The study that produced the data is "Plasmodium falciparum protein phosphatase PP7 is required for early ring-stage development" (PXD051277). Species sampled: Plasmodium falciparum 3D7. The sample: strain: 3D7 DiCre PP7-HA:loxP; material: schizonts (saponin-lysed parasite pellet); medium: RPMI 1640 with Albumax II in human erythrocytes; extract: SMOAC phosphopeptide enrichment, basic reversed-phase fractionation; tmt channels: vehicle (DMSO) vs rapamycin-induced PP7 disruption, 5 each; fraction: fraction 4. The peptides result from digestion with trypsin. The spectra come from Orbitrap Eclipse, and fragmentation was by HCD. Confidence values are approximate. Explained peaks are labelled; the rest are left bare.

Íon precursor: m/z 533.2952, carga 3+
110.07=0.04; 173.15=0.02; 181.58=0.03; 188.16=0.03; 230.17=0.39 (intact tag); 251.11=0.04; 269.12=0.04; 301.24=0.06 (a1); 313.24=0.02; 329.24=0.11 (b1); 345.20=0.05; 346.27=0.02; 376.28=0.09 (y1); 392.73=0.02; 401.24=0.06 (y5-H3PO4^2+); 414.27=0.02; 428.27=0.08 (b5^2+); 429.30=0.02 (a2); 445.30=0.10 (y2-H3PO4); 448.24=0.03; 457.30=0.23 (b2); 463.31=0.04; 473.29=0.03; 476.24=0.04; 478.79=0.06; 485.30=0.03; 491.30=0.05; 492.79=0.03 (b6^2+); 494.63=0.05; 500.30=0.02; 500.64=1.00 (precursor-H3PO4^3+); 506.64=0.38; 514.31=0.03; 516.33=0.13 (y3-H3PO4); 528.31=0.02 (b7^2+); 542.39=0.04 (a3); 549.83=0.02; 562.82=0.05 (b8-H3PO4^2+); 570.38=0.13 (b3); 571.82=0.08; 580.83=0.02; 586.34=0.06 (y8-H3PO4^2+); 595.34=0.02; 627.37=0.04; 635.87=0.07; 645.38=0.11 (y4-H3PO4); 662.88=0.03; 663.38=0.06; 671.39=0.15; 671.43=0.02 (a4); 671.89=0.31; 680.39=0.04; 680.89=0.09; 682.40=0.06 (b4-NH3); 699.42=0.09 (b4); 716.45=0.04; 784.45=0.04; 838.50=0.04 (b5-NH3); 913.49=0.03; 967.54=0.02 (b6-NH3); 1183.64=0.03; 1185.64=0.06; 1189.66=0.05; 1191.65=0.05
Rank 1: [TMT6plex]-VQIEREAS[Phospho]K[TMT6plex] [near certain]
Modifications: a TMT 6/10/11-plex tag on the N-terminus, phosphorylation on S8 and a TMT 6/10/11-plex tag on K9 | Chemical formula: C60[13C]8H119N16[15N]2O23P | Monoisotopic mass: 1596.8642 Da | Precursor mass error: -0.3 ppm | Cleavages seen: 8 of 8 | Protein match: STEEP1 domain-containing protein (PF3D7_1247200, Q8I4W0) | Position in protein: 31-39 | Taxon: Plasmodium falciparum | Neutral mass: 1596.864 Da